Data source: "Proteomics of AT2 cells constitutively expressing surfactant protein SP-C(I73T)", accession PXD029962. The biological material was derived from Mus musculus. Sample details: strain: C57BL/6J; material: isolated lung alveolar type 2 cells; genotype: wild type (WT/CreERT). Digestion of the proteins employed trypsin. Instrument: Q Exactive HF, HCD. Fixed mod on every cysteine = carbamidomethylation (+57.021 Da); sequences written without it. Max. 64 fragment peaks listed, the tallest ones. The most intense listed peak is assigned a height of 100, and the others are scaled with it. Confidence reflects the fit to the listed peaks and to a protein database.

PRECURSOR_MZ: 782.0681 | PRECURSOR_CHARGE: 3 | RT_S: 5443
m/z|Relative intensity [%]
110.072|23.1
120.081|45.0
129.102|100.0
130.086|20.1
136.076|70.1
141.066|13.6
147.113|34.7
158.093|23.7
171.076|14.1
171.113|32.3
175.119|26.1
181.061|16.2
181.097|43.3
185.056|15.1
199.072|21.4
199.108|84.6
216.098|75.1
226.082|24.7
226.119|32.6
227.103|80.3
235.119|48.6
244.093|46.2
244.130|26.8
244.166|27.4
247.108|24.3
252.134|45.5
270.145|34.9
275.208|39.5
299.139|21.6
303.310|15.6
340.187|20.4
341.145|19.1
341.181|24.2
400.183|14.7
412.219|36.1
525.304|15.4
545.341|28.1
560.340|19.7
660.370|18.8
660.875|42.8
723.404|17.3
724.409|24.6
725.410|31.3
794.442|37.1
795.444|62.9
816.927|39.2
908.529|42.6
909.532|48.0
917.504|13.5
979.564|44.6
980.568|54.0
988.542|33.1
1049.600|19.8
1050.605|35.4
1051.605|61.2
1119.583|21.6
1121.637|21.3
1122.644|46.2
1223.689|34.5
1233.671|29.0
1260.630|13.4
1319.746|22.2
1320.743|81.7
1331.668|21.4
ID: NAPELSTPSSQLMAEKDLASVR - 0.90
Calculated mass: 2343.1740 Da | Precursor mass error: +3.6 ppm | Share of listed intensity explained: 7% | Protein: Uncharacterized protein C6orf132 homolog (Q91Z58) | Organism: Mus musculus | Stretches of unproven order: N1-L12, E15-K16, L18-V21
Peak labels:
158.093,a2
175.119,y1
545.341,y5
660.370,y6
917.504,y8
988.542,y9
1119.583,y10